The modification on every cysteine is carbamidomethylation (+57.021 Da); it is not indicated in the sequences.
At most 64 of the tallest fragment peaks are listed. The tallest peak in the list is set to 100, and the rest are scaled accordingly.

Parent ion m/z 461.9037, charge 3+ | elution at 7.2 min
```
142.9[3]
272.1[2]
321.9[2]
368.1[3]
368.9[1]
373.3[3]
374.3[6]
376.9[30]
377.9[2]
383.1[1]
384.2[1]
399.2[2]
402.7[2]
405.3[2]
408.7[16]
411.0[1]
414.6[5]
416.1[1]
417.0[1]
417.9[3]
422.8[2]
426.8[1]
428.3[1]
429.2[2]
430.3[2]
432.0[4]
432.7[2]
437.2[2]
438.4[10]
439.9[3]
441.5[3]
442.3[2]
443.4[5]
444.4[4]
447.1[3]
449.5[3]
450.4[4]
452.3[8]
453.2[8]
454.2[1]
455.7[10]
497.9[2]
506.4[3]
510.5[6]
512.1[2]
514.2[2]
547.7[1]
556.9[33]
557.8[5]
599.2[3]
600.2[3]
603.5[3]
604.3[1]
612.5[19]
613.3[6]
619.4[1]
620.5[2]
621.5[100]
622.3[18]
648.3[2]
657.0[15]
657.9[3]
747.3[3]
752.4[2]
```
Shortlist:
1. AAETQQLKDHSR | confident
Chemical formula: C56H94N20O21 | Precursor mass error: -0.7 ppm | Explained intensity: 50% | Backbone bonds with an ion: 5 of 11 | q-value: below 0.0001 | Protein: Solute carrier organic anion transporter family member 4A1 (Slco4a1, Q8K078) | Organism: Mus musculus | Measured neutral mass: 1382.689 Da
Fragment matches: b4 373.3, y3 399.2, y10-H2O^3+ 408.7, y11^3+ 438.4, y8^2+ 506.4, y9^2+ 556.9, y10-H2O^2+ 612.5, y10^2+ 621.5, y11^2+ 657.0

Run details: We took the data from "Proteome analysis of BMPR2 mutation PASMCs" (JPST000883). Source organism: Mus musculus. The sample: material: pulmonary artery smooth muscle cells; genotype: BMPR2 mutant, PERK conditional knockout; treatment: hypoxia. Proteins were cut into peptides with trypsin. Mass spectrometer: Orbitrap Fusion ETD. The fragment scans are low resolution (about ±0.5 m/z).